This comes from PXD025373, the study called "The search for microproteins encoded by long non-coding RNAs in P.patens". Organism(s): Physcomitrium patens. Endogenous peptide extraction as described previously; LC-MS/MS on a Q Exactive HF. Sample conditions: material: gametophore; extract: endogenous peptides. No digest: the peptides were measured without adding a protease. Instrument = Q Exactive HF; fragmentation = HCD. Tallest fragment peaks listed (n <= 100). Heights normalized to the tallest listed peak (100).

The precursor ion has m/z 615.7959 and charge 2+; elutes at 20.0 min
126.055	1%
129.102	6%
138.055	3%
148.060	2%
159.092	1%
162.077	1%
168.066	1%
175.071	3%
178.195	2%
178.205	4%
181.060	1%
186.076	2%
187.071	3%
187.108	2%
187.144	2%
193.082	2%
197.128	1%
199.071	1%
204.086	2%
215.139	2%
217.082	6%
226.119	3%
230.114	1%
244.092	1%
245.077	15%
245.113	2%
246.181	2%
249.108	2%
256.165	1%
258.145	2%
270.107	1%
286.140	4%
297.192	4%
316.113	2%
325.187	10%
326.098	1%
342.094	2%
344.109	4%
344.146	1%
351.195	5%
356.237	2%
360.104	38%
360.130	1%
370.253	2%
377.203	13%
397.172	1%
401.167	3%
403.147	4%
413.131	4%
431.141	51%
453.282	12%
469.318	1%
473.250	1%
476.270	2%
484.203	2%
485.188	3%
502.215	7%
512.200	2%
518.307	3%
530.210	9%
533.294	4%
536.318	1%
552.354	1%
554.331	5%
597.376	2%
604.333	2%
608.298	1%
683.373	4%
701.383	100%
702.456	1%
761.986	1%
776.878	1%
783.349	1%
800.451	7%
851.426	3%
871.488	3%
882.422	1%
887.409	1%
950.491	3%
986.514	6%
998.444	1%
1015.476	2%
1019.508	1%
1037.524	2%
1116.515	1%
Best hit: DEDAVPAGVKTE (high)
PTMs: none | Chemical formula: C51H83N13O22 | Mass error: -0.3 ppm | Intensity explained: 77% | Bonds covered: 10 of 11 | From protein: Plastocyanin, chloroplastic (PETE, Q9SXW9) | Location: 113-124
Ion assignments: y1 = 148.060, y2 = 249.108, y3 = 377.203, y4 = 476.270, y5 = 533.294, y6 = 604.333, y7 = 701.383, y7++ = 351.195, y8 = 800.451, y9 = 871.488, y10 = 986.514, b2 = 245.077, b3 = 360.104, b4 = 431.141, b5 = 530.210, y7-H2O = 683.373, b3-H2O = 342.094, b4-H2O = 413.131, b5-H2O = 512.200, a2 = 217.082, a4 = 403.147, a5 = 502.215, int(DA) = 187.071, int(VP) = 197.128, int(PAG) = 226.119, int(DAV) = 286.140, int(EDA) = 316.113, int(VPAG) = 325.187, int(PAGVK) = 453.282, int(PAGVKT) = 554.331